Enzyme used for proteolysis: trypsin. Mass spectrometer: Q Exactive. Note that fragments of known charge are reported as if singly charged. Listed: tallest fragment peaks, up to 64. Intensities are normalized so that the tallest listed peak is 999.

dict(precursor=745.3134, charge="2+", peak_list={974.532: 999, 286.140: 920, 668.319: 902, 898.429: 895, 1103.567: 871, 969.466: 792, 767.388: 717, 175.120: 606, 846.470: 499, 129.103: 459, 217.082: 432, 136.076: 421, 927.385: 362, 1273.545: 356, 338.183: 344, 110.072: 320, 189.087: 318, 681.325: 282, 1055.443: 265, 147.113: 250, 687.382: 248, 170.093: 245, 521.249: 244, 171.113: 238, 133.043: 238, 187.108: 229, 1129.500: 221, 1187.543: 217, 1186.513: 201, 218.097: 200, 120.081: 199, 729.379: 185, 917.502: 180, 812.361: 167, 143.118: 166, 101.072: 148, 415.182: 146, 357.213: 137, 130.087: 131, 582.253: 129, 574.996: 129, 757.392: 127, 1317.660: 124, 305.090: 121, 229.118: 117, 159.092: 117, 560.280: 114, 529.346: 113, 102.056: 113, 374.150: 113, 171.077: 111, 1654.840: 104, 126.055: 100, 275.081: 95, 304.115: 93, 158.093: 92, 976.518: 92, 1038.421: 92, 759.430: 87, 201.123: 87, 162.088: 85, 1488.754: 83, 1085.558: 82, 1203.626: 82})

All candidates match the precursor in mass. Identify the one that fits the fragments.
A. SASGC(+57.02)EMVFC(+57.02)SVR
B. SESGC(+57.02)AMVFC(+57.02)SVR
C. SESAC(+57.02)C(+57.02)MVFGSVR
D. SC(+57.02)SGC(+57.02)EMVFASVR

(B)

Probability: 0.99
Fragment annotation: 102.056 immonium E, 120.081 immonium F, 133.043 immonium C(cam), 158.093 y1-NH3, 175.120 y1, 189.087 a2, 217.082 b2, 304.115 b3, 305.090 int SGC(+57.02), 521.249 y4, 668.319 y5, 767.388 y6, 898.429 y7, 969.466 y8, 1129.500 y9, 1186.513 y10, 1273.545 y11